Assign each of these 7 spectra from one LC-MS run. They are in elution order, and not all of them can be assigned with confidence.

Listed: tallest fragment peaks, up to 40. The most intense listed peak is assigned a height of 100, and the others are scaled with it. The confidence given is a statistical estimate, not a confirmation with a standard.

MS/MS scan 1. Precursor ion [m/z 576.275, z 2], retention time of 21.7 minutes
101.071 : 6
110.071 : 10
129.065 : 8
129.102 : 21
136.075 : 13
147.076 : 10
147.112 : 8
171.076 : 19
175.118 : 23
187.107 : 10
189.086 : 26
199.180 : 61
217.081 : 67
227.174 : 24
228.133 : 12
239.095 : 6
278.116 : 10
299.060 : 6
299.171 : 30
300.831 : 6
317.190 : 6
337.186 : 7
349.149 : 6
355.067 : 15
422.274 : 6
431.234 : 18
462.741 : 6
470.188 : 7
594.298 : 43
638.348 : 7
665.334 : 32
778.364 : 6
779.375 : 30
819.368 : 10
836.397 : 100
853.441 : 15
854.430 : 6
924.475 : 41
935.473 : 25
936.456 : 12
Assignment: TDVGNAYNAAR
Match confidence: near certain, 99%
Alternatives: none found
Annotated peaks: imm Y at 136.075; y_1 at 175.118; a_2 at 189.086; b_2 at 217.081; y_3 at 317.190; NAY internal at 349.149; y_4 at 431.234; b_5-NH3 at 470.188; y_5 at 594.298; y_6 at 665.334; y_7 at 779.375; y_8-NH3 at 819.368; y_8 at 836.397; y_9 at 935.473
Likely co-fragmented peptide: LIASQTDKFK, charge 2, m/z 575.83; its peaks: y_1 at 147.112; b_2 at 227.174; y_3 at 422.274; y_5 at 638.348; y_7 at 853.441; y_8 at 924.475

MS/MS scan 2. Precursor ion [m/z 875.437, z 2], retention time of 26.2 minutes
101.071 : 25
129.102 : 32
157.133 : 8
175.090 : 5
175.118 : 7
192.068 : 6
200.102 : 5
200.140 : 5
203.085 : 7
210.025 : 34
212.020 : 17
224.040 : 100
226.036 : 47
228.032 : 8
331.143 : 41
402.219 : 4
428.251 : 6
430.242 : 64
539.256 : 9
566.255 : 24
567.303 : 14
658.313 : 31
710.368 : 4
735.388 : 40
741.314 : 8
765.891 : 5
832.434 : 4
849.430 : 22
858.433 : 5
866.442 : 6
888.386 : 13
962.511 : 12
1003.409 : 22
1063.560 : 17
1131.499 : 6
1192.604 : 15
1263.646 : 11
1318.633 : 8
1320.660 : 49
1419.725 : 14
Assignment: MAQVGAETLNPAHPSAR
Match confidence: near certain, 99%
Alternatives: none found
Annotated peaks: imm Q at 101.071; a_2 at 175.090; y_1 at 175.118; AQ internal at 200.102; b_2 at 203.085; b_3 at 331.143; y_4 at 430.242; y_5 at 567.303; y_14++ at 710.368; y_7 at 735.388; y_15-NH3++ at 765.891; y_8 at 849.430; prec-H2O++ at 866.442; y_9 at 962.511; y_10 at 1063.560; y_11 at 1192.604; y_12 at 1263.646; y_14 at 1419.725

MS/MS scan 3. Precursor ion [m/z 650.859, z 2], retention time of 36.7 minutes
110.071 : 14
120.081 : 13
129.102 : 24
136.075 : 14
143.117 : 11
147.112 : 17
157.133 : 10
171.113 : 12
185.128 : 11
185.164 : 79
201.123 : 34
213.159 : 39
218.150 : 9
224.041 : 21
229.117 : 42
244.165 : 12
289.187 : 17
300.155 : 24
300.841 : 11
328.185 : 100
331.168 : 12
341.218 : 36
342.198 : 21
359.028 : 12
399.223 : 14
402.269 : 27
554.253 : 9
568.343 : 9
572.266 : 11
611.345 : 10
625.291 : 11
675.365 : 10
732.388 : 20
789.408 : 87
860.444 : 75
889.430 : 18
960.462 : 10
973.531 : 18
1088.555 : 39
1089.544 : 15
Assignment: VLDLAGGTGDLAAK
Match confidence: very likely, 85%
Alternatives: VLDIAGGTGDLAAK (long shot, 15%)
Annotated peaks (best match): y_1-H2O at 129.102; y_1 at 147.112; LA-CO internal at 157.133; LA internal at 185.128; a_2 at 185.164; y_2-NH3 at 201.123; b_2 at 213.159; y_2 at 218.150; LD internal at 229.117; y_3 at 289.187; DLA internal at 300.155; b_3 at 328.185; LDL internal at 342.198; y_4 at 402.269; y_7 at 675.365; y_8 at 732.388; y_9 at 789.408; y_10 at 860.444; y_11 at 973.531; y_12 at 1088.555

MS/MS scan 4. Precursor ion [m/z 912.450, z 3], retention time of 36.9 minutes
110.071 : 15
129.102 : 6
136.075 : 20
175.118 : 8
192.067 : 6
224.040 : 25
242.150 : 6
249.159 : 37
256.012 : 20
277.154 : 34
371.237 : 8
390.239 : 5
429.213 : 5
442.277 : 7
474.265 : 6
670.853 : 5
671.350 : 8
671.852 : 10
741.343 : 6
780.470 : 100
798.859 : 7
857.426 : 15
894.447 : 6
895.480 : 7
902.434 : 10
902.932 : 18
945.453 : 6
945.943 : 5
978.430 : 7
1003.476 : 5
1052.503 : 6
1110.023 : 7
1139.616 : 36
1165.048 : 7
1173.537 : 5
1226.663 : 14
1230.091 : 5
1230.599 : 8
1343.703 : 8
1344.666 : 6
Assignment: IYIQNVDHC[+71.0371]NTHSPFDPQIAPVR
Match confidence: very likely, 90%
Alternatives: none found
Annotated peaks: imm H at 110.071; imm Y at 136.075; y_1 at 175.118; IQ internal at 242.150; a_2 at 249.159; b_2 at 277.154; y_3 at 371.237; b_3 at 390.239; y_4 at 442.277; y_7 at 780.470; b_13++ at 798.859; y_16++ at 945.453; b_16++ at 978.430; y_18++ at 1052.503; y_10 at 1139.616; y_20-NH3++ at 1165.048; y_20++ at 1173.537; y_11 at 1226.663; y_21++ at 1230.091; y_21++ isotope at 1230.599

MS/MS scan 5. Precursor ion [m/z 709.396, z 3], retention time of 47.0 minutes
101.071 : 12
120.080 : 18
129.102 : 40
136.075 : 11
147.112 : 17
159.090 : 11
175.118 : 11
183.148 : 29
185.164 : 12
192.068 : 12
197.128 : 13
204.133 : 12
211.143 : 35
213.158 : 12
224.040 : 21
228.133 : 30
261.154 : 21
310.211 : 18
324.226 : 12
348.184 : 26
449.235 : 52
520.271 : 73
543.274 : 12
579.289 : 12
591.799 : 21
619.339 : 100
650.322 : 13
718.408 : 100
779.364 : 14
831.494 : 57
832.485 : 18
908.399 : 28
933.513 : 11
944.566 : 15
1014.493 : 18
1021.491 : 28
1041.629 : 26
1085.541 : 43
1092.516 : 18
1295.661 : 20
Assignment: GAVETAEKLDAPLIVVATSGGK
Match confidence: near certain, 99%
Alternatives: none found
Annotated peaks: a_2 at 101.071; y_1-H2O at 129.102; y_1 at 147.112; PL-CO internal at 183.148; IV-CO internal at 185.164; y_2 at 204.133; PL internal at 211.143; IV internal at 213.158; b_3 at 228.133; y_3 at 261.154; PLI internal at 324.226; y_4 at 348.184; y_5 at 449.235; y_6 at 520.271; b_11++ at 543.274; b_12++ at 591.799; y_7 at 619.339; y_8 at 718.408; y_9 at 831.494; b_19++ at 933.513; y_10 at 944.566; b_10 at 1014.493; y_11 at 1041.629; b_11 at 1085.541; b_13 at 1295.661

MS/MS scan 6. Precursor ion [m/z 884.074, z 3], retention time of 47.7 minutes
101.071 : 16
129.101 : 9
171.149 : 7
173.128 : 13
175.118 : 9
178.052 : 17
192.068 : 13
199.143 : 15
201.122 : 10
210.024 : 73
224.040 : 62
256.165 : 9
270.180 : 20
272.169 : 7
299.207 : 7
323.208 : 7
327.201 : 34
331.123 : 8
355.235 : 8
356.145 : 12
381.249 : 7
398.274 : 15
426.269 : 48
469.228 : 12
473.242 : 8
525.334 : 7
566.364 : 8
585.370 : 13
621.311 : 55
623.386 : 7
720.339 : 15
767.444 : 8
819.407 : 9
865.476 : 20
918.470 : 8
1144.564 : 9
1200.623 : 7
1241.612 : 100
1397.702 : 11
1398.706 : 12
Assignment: DSQYVSDWWHQSVNVVGSYHTR
Match confidence: toss-up, 60%
Alternatives: none found
Annotated peaks: imm Q at 101.071; y_1 at 175.118; b_3 at 331.123; y_6 at 720.339; y_7 at 819.407; y_8 at 918.470

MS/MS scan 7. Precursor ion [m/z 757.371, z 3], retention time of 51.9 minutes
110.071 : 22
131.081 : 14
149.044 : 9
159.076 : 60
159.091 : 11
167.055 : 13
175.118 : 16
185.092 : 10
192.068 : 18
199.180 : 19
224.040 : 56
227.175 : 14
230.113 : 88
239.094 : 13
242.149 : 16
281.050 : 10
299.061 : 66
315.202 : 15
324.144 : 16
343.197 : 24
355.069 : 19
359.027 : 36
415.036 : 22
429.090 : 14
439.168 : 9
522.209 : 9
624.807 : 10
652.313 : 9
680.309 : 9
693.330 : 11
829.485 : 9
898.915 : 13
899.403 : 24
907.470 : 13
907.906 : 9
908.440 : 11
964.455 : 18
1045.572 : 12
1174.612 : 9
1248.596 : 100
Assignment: TGALIQDWHPEDSAFWLQR
Match confidence: very likely, 90%
Alternatives: none found
Annotated peaks: imm H at 110.071; a_2 at 131.081; b_2 at 159.076; imm W at 159.091; y_1 at 175.118; LI-CO internal at 199.180; LI internal at 227.175; b_3 at 230.113; IQ internal at 242.149; a_4 at 315.202; WH internal at 324.144; b_4 at 343.197; DWH internal at 439.168; b_11++ at 624.807; y_11++ at 693.330; y_14-H2O++ at 898.915; y_14-NH3++ at 899.403; y_7 at 907.470; y_14++ at 907.906; y_15++ at 964.455; b_11 at 1248.596

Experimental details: Protease: trypsin. Instrument of acquisition: Q Exactive HF.